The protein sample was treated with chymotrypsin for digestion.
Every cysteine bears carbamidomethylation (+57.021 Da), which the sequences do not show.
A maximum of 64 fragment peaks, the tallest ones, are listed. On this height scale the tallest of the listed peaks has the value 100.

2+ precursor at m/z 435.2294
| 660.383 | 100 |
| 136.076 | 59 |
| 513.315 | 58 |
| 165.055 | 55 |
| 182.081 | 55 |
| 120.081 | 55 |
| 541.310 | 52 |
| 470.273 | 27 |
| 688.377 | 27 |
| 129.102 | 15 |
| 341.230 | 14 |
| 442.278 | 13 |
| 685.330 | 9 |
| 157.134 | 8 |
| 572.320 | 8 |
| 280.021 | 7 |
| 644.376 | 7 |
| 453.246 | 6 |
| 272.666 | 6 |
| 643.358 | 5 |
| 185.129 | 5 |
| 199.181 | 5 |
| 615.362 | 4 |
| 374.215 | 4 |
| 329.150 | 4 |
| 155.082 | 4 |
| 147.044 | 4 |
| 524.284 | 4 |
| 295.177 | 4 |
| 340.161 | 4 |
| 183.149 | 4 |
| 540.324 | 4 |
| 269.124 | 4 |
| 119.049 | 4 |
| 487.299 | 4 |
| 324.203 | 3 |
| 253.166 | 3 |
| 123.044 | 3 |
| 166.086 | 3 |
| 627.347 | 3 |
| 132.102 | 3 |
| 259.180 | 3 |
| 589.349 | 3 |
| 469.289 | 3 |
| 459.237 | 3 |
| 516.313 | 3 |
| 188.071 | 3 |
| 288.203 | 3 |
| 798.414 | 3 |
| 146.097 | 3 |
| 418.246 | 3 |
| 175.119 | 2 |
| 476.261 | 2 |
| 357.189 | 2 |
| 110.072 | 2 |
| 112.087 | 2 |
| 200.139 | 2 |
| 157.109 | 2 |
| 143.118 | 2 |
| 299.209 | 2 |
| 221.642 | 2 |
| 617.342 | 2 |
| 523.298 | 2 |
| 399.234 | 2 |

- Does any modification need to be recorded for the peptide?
  Modifications to report: none.

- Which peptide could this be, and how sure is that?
  ALREAFY (high)

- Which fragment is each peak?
  660.383  a6
136.076  Y immonium
513.315  a5
182.081  y1
120.081  F immonium
541.310  b5
470.273  b4
688.377  b6
341.230  b3
442.278  a4
685.330  y5
157.134  a2
453.246  b4-NH3
185.129  b2
329.150  y2
524.284  b5-NH3
324.203  b3-NH3
798.414  y6
357.189  int REA
112.087  R-NH3 immonium
523.298  b5-H2O
399.234  int LRE

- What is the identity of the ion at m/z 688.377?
  The peak at m/z 688.377 comes from b6, that is, the first 6 residues (ALREAF), charge 1+.